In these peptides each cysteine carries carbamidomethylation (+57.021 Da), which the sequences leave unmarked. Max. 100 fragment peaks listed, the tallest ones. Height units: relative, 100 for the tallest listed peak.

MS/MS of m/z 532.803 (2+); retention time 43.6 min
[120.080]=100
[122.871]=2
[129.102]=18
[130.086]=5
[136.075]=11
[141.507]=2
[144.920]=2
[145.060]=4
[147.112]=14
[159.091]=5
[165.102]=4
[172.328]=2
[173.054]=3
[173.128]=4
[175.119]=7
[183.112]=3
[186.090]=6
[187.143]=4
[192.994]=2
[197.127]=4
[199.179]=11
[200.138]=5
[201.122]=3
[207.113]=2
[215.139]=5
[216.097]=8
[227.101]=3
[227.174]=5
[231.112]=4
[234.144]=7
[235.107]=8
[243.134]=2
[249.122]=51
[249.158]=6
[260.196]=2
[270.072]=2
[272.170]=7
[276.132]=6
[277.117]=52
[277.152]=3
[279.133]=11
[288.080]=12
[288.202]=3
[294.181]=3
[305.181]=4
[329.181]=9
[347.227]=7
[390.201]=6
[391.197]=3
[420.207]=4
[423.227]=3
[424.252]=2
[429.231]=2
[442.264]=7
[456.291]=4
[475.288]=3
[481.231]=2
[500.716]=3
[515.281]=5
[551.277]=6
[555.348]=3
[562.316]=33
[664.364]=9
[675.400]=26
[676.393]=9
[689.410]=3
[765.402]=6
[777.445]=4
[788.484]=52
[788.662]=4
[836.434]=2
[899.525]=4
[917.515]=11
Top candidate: FELISQLSK, very strong, 99%
Calculated mass: 1063.5914 Da; Bonds covered: 7 of 8; Protein: Serine/threonine-protein phosphatase 4 regulatory subunit 1 (ppfr-1, G5ECH5); Protein positions: 1166-1174; Stretches of unproven order: F1-E2
Annotated peaks:
ion	m/z
F immonium	120.080
y7	788.484
b2	277.117
a2	249.122
y5	562.316
y6	675.400
y1-18	129.102
y1	147.112
int LI-28	199.179
int ISQ	329.181
int SQ	216.097
int LISQ	442.264
y2	234.144
y3	347.227
b3	390.201
int EL-28	215.139
y1-17	130.086
int LI	227.174
int IS-28	173.128
int IS	201.122
y4	475.288
int IS-18	183.112
int EL	243.134

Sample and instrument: Source species: Caenorhabditis elegans. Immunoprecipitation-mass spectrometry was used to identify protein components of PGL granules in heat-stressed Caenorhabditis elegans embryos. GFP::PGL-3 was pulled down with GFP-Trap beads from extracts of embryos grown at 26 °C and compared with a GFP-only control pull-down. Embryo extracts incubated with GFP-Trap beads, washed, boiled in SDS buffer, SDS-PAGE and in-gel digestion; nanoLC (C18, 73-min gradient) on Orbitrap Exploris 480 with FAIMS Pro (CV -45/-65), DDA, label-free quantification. Experimental condition: material: embryos; treatment: heat stress (26 °C); extract: GFP-Trap immunoprecipitation. Digestion: trypsin. Fragmentation was carried out by HCD, with Orbitrap Exploris 480 as the instrument.